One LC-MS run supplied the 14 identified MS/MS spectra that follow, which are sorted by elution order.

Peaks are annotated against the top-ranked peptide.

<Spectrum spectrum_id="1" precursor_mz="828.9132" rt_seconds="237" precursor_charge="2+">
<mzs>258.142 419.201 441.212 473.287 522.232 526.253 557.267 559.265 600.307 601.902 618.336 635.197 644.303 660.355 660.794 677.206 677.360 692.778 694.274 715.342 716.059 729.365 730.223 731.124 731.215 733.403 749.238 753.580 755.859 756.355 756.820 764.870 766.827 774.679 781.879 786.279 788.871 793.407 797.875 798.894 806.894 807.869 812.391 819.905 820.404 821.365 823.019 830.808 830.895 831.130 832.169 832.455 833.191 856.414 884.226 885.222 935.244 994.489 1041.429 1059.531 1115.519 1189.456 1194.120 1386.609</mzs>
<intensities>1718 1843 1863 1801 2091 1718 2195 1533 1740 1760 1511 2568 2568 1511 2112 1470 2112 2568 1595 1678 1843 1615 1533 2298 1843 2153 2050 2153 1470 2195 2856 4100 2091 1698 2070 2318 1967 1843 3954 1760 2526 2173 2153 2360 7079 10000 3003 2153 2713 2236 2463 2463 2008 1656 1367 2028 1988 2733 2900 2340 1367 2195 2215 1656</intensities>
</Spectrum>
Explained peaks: 644.303 [y6] | 715.342 [y7] | 764.870 [y14^2+] | 600.307 [b5] | 755.859 [y14-H2O^2+] | 756.355 [y14-NH3^2+] | 812.391 [b7-NH3] | 819.905 [p-H2O^2+] | 820.404 [p-NH3^2+]
Top candidate: KNQQTQTLASHASSR - fairly high

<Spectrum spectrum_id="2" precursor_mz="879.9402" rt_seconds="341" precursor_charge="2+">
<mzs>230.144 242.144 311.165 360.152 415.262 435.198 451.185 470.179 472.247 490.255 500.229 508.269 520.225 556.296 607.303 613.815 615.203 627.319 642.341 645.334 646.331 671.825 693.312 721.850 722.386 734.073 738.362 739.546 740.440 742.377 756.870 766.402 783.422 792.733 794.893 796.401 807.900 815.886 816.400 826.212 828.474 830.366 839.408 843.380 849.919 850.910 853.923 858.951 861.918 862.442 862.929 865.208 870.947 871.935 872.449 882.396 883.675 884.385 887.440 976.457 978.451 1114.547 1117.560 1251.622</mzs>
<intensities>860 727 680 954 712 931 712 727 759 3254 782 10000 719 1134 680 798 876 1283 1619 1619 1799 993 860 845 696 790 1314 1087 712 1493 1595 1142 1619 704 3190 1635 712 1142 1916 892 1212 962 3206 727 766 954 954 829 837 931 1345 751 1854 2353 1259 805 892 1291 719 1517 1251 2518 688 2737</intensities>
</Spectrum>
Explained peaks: 508.269 [y4] | 645.334 [y5] | 839.408 [y7] | 976.457 [y8] | 738.362 [y13^2+] | 794.893 [y14^2+] | 556.296 [b6] | 783.422 [b8] | 1114.547 [b11] | 1251.622 [b12] | 230.144 [y2-H2O] | 490.255 [y4-H2O] | 627.319 [y5-H2O] | 766.402 [b8-NH3] | 870.947 [p-H2O^2+]
Top candidate: AVIGTNNIHGHHPYTK - fairly high

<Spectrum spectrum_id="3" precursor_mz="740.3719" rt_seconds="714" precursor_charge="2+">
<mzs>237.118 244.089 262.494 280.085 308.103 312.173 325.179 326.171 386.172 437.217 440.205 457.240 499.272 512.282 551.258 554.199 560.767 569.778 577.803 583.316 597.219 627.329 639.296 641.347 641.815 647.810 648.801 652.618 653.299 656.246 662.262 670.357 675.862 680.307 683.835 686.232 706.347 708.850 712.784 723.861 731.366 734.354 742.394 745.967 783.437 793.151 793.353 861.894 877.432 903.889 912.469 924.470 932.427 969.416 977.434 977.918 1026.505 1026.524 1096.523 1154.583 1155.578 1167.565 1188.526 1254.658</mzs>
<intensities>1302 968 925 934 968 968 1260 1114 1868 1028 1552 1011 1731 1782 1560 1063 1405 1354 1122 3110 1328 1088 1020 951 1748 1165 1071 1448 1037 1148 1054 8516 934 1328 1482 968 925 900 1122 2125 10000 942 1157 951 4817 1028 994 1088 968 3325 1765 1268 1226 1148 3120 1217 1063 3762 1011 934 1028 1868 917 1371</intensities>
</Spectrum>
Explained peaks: 512.282 [y4] | 583.316 [y5] | 670.357 [y6] | 783.437 [y7] | 912.469 [y8] | 1026.524 [y9] | 1154.583 [y10] | 577.803 [y10^2+] | 627.329 [y11^2+] | 675.862 [y12^2+] | 326.171 [b3] | 793.353 [b7-NH3] | 731.366 [p-H2O^2+] | 1155.578 [y10 13C]
Top candidate: EPVQNEISATHVR - high

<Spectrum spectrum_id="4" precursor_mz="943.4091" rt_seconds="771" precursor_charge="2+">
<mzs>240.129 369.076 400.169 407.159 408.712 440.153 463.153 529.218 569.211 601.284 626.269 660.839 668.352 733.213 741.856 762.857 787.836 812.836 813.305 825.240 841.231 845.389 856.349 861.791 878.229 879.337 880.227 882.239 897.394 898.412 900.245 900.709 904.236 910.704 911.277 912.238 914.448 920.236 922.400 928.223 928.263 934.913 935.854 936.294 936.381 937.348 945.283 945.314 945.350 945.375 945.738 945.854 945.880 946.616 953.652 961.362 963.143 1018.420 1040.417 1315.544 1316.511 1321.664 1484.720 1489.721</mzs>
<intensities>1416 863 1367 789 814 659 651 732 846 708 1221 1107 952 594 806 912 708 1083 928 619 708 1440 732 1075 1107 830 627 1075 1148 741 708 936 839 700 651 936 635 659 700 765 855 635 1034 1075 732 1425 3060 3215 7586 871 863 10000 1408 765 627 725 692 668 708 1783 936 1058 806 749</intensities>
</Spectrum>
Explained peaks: 626.269 [y4] | 1315.544 [y10] | 668.352 [b6] | 898.412 [b8] | 934.913 [p-NH3^2+]
Top candidate: ALEEKPDDAQYYC(cam)QR - fairly high

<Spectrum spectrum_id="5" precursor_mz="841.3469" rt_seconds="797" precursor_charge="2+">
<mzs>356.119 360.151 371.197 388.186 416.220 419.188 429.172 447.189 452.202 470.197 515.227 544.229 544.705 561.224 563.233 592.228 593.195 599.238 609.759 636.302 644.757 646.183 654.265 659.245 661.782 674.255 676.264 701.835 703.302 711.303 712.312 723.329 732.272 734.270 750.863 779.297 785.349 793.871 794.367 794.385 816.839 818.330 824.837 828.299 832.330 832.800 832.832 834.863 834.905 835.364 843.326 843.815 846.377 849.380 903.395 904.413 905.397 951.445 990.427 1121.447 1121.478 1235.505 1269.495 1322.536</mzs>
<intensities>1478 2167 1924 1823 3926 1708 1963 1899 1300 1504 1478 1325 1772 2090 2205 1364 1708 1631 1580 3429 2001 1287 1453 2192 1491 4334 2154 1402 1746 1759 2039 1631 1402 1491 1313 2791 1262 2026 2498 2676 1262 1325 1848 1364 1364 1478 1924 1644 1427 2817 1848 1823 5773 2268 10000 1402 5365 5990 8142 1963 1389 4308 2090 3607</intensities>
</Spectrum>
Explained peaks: 846.377 [y8] | 903.395 [y9] | 452.202 [y9^2+] | 990.427 [y10] | 1121.478 [y11] | 1235.505 [y12] | 1322.536 [y13] | 661.782 [y13^2+] | 711.303 [y14^2+] | 360.151 [b3] | 447.189 [b4] | 561.224 [b5] | 779.297 [b7] | 429.172 [b4-H2O] | 674.255 [b6-H2O] | 419.188 [a4] | 832.330 [p-H2O^2+] | 832.832 [p-NH3^2+]
Top candidate: EMVSNMSGPSGEEEAK - fairly high

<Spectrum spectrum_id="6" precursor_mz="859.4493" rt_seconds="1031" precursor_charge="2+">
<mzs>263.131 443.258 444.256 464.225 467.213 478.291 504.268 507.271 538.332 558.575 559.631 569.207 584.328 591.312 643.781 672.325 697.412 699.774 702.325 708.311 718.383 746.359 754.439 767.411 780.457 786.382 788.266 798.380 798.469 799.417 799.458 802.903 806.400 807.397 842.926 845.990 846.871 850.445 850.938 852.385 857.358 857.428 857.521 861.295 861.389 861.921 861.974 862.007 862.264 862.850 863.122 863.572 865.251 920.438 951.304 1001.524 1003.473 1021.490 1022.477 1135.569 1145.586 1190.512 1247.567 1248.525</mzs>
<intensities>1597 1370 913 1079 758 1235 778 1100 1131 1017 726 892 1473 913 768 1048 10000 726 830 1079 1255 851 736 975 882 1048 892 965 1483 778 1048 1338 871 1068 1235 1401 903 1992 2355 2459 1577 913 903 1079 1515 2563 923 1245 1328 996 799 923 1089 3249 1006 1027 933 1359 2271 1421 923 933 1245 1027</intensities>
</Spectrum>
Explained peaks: 504.268 [y4] | 591.312 [y5] | 806.400 [y7] | 920.438 [y8] | 1021.490 [y9] | 697.412 [b6] | 798.469 [b7] | 1003.473 [y9-H2O] | 780.457 [b7-H2O] | 850.445 [p-H2O^2+] | 850.938 [p-NH3^2+]
Top candidate: KVNELITNSQSEISR - fairly high

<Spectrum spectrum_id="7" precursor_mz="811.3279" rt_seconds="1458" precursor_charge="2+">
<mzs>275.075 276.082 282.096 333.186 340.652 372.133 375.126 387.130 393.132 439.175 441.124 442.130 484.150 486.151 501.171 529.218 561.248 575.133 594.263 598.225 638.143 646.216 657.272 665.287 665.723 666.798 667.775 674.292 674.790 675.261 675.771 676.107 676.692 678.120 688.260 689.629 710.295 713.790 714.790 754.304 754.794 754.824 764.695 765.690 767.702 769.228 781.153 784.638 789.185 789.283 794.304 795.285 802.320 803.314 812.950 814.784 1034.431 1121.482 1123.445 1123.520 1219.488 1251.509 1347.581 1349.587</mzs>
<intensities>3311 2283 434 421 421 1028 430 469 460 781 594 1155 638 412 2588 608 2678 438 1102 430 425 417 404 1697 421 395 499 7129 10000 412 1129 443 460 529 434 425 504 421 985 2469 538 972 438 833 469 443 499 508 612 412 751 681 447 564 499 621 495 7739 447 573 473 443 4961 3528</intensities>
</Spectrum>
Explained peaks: 333.186 [y2] | 594.263 [y4] | 1121.482 [y9] | 561.248 [y9^2+] | 1347.581 [y11] | 674.292 [y11^2+] | 754.304 [y12^2+] | 275.075 [b2] | 372.133 [b3] | 501.171 [b4] | 598.225 [b5] | 665.287 [y11-H2O^2+] | 484.150 [b4-NH3] | 794.304 [b7-H2O] | 795.285 [b7-NH3] | 802.320 [p-H2O^2+] | 387.130 [internal C(cam)PE] | 439.175 [internal PEPD] | 674.790 [y11^2+ 13C]
Top candidate: NC(cam)PEPDVTDC(cam)TWK - high

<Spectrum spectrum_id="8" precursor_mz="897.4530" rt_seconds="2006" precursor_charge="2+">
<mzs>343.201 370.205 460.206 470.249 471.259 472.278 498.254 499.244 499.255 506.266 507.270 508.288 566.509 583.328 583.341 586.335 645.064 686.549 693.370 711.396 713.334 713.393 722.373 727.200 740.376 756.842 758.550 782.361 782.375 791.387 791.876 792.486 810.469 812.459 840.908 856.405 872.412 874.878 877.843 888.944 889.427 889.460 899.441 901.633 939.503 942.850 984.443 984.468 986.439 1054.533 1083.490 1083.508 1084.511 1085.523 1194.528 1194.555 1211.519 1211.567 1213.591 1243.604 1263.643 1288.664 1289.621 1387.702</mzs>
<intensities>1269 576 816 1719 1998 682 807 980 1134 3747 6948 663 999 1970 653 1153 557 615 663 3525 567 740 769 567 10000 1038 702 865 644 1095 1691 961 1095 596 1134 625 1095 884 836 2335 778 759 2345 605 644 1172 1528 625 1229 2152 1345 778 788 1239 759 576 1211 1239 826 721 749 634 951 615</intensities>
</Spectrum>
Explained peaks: 506.266 [y4] | 740.376 [y6] | 984.443 [y8] | 1083.508 [y9] | 1211.567 [y10] | 791.387 [y13^2+] | 840.908 [y14^2+] | 470.249 [b4] | 583.341 [b5] | 711.396 [b6] | 810.469 [b7] | 939.503 [b8] | 1054.533 [b9] | 722.373 [y6-H2O] | 1194.555 [y10-NH3] | 782.375 [y13-H2O^2+] | 888.944 [p-NH3^2+] | 370.205 [internal QLQ] | 499.244 [internal EQLQ] | 1084.511 [y9 13C]
Top candidate: LVEQLQVEDPHPSFR - high

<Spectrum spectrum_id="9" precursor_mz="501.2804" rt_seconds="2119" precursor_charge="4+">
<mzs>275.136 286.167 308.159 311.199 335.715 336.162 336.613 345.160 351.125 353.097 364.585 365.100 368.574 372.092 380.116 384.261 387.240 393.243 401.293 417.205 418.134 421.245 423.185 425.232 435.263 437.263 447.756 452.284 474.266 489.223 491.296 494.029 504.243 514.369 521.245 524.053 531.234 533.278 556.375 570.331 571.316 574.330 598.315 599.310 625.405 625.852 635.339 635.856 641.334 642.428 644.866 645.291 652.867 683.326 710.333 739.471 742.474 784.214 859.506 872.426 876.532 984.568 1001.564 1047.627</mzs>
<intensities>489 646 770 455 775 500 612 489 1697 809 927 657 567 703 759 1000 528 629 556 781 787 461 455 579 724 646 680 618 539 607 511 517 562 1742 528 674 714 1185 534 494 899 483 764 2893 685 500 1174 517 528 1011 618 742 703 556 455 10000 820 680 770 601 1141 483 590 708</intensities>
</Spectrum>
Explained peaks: 401.293 [y3] | 514.369 [y4] | 642.428 [y5] | 739.471 [y6] | 876.532 [y7] | 652.867 [y11^2+] | 599.310 [b5] | 384.261 [y3-NH3] | 625.405 [y5-NH3] | 859.506 [y7-NH3] | 452.284 [internal PQII]
Top candidate: (pyro)-QVKPYVEEGLHPQIIIR - fairly high

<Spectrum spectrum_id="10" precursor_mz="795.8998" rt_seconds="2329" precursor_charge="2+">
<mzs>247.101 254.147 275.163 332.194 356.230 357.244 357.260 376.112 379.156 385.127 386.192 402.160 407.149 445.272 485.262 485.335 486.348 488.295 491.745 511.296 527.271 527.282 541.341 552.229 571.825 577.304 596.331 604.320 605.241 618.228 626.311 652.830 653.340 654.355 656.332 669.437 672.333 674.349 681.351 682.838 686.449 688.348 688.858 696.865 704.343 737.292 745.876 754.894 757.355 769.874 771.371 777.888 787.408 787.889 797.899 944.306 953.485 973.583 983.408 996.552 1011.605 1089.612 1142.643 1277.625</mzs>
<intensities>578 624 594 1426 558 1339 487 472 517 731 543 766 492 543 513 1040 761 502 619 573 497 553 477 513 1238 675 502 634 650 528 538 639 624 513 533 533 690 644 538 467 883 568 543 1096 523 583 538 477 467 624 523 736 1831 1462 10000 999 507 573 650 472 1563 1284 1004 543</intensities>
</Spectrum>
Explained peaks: 332.194 [y3] | 445.272 [y4] | 686.449 [y6] | 973.583 [y9] | 652.830 [y12^2+] | 688.348 [y13^2+] | 402.160 [b4] | 618.228 [b6] | 541.341 [y5-NH3] | 669.437 [y6-NH3] | 385.127 [b4-NH3] | 787.408 [p-NH3^2+]
Top candidate: TNADTDGMVKILGQK - fairly high

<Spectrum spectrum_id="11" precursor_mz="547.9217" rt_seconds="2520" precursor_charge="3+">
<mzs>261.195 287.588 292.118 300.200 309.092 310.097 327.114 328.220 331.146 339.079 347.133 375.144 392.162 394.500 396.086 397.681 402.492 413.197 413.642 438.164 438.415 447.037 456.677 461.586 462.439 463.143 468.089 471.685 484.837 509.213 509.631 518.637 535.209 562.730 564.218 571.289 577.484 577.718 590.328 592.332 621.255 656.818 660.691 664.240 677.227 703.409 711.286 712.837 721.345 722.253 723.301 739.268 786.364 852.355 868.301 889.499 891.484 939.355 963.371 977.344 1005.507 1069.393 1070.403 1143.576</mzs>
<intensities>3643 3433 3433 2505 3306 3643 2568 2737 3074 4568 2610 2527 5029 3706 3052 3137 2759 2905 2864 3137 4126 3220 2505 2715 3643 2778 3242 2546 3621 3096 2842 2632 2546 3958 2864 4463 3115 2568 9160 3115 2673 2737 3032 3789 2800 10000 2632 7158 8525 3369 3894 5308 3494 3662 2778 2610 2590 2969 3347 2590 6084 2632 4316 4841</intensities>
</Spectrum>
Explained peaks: 590.328 [y5] | 703.409 [y6] | 889.499 [y7] | 571.289 [y9^2+] | 656.818 [y11^2+] | 721.345 [y12^2+] | 939.355 [b8] | 712.837 [y12-NH3^2+]
Top candidate: AEEGNHDWIC(cam)GILK - fairly high

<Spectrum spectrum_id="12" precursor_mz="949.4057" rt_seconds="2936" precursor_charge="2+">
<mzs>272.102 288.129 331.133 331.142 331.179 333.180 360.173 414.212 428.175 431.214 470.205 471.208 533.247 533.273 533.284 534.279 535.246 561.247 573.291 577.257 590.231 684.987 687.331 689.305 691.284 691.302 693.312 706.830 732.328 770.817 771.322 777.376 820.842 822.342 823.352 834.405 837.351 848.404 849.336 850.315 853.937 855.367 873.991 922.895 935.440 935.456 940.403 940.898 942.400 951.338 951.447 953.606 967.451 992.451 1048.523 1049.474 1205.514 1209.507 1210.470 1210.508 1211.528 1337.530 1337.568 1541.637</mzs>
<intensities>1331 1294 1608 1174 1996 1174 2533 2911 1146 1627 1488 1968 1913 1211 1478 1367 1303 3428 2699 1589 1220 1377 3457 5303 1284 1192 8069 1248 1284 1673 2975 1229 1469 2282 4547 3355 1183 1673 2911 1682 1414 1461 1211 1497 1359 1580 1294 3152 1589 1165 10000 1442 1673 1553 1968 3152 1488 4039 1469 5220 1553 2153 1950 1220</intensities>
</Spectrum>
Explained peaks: 533.284 [y4] | 693.312 [y5] | 822.342 [y6] | 935.440 [y7] | 992.451 [y8] | 1049.474 [y9] | 1209.507 [y10] | 1337.568 [y11] | 561.247 [b6] | 689.305 [b7] | 849.336 [b8] | 1205.514 [b12] | 940.403 [p-H2O^2+] | 940.898 [p-NH3^2+] | 331.142 [internal MAQ] | 1210.508 [y10 13C]
Top candidate: MAGVMAQC(cam)GGLEC(cam)MLNR - fairly high

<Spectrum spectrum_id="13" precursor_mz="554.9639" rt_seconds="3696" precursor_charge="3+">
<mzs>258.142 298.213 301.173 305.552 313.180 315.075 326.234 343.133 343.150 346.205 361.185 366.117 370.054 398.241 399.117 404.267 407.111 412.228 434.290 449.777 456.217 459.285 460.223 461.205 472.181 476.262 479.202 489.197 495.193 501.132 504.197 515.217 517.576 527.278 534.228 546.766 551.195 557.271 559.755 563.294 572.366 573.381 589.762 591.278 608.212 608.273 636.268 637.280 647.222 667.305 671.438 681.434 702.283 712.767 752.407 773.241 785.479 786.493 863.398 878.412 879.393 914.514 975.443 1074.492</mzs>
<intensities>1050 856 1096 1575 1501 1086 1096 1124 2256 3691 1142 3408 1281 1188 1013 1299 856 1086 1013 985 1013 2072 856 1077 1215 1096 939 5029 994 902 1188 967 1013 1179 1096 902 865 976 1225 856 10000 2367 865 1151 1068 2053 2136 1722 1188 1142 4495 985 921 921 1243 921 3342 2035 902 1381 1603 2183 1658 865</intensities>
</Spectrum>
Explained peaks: 346.205 [y3] | 459.285 [y4] | 572.366 [y5] | 671.438 [y6] | 785.479 [y7] | 914.514 [y8] | 636.268 [b6] | 878.412 [b8] | 258.142 [y2-NH3] | 1074.492 [b10-NH3]
Top candidate: LASC(cam)GFLENVILAQK - fairly high

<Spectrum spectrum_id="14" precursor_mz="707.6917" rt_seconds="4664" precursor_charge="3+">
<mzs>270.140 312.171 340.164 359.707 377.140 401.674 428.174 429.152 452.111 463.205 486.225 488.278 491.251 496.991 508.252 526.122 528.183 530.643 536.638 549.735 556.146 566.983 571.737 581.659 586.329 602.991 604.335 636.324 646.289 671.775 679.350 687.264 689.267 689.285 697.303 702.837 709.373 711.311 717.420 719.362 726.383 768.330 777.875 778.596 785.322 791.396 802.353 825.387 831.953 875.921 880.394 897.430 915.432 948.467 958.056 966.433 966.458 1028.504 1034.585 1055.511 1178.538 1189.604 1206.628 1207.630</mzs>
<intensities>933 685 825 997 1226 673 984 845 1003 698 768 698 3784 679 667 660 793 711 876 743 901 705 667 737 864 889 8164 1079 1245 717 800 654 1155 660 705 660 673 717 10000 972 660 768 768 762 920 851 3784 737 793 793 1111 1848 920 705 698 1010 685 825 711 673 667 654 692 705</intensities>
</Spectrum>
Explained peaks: 491.251 [y4] | 604.335 [y5] | 717.420 [y6] | 1206.628 [y10] | 689.267 [b6] | 802.353 [b7] | 915.432 [b8] | 586.329 [y5-H2O] | 1189.604 [y10-NH3] | 785.322 [b7-NH3] | 897.430 [b8-H2O] | 377.140 [internal FDN] | 1207.630 [y10 13C]
Top candidate: DQSETQLLFDNILLTQSR - fairly high

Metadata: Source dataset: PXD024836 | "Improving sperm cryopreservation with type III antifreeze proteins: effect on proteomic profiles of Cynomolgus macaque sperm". Recorded for this sample: organism: Macaca fascicularis; material: sperm. Cleavage enzyme: trypsin. Spectra from timsTOF Pro.